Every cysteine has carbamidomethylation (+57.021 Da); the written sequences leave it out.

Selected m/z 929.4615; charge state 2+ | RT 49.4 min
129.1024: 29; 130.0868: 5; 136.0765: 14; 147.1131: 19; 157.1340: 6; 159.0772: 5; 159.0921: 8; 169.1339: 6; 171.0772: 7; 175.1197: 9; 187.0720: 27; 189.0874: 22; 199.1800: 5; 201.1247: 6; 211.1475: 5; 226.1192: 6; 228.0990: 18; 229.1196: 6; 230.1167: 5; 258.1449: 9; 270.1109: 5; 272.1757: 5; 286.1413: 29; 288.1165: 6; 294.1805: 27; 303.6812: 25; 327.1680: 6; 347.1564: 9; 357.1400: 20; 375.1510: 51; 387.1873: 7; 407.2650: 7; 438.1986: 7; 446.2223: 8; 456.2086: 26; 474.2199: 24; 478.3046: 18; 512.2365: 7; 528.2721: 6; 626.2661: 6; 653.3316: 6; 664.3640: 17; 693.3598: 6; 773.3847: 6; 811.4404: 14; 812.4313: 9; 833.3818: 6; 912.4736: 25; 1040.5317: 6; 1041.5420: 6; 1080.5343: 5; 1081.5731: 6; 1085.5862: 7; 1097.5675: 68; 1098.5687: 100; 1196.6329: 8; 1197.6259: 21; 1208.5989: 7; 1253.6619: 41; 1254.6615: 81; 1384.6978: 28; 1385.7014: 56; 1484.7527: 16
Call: STGEVMGVGQTFGEALFK (secure)
Modifications: none
Molecular formula: C82H128N20O27S
Precursor mass error: +5.7 ppm
Intensity explained: 56%
Cleavages seen: 14 of 17
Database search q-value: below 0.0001
Neutral mass: 1856.908 Da
Order not shown by the fragments: S1-T2, G3-E4, G13-E14
Peak annotations:
| m/z | ion |
|---|---|
| 147.1131 | y1 |
| 294.1805 | y2 |
| 407.2650 | y3 |
| 478.3046 | y4 |
| 664.3640 | y6 |
| 811.4404 | y7 |
| 912.4736 | y8 |
| 1040.5317 | y9 |
| 1097.5675 | y10 |
| 1196.6329 | y11 |
| 1253.6619 | y12 |
| 1384.6978 | y13 |
| 189.0874 | b2 |
| 375.1510 | b4 |
| 474.2199 | b5 |
| 129.1024 | y1-18 |
| 130.0868 | y1-17 |
| 1080.5343 | y10-17 |
| 171.0772 | b2-18 |
| 228.0990 | b3-18 |
| 357.1400 | b4-18 |
| 456.2086 | b5-18 |
| 347.1564 | a4 |
| 446.2223 | a5 |
| 159.0772 | internal TG |
| 187.0720 | internal GE |
| 201.1247 | internal EV-28 |
| 229.1196 | internal EV |
| 286.1413 | internal GEV |
| 387.1873 | internal TGEV |
| 1041.5420 | y9+i |

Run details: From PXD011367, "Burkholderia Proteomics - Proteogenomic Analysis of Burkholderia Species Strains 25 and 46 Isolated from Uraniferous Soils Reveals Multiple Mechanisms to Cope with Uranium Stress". Sample organism: Burkholderia sp. H5.7(2011). Proteins were subjected to digestion with trypsin. For these measurements the instrument was Q Exactive.